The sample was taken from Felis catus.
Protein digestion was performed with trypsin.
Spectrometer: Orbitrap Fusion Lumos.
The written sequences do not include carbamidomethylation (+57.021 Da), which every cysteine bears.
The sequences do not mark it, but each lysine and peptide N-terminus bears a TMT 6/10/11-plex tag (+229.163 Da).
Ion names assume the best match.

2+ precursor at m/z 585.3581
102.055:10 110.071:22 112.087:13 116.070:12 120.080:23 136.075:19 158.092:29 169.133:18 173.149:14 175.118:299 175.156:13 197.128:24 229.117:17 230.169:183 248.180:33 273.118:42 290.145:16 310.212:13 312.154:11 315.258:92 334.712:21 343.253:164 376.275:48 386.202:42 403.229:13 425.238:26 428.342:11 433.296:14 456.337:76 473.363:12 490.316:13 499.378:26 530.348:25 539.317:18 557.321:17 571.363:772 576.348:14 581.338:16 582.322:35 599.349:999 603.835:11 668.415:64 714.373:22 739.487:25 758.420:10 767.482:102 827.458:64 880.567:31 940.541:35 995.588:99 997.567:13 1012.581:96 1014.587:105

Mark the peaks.
y1 = 175.118; y2 = 290.145; y3 = 403.229; y5 = 599.349; y6 = 714.373; y7 = 827.458; b1 = 343.253; b2 = 456.337; b3 = 571.363; b4 = 668.415; b5 = 767.482; b6 = 880.567; b7 = 995.588; y1-NH3 = 158.092; y2-NH3 = 273.118; y3-NH3 = 386.202; y5-H2O = 581.338; y5-NH3 = 582.322; a1 = 315.258; a2 = 428.342; a5 = 739.487; precursor-H2O++ = 576.348; PV-CO internal = 169.133; PV internal = 197.128; ID internal = 229.117; PVL internal = 310.212; DPV internal = 312.154; IDPV internal = 425.238; Imm-R-NH3 = 112.087; tag ion = 230.169

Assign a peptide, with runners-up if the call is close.
IIDPVLDR
Confidence: 0.99
Could also be: none close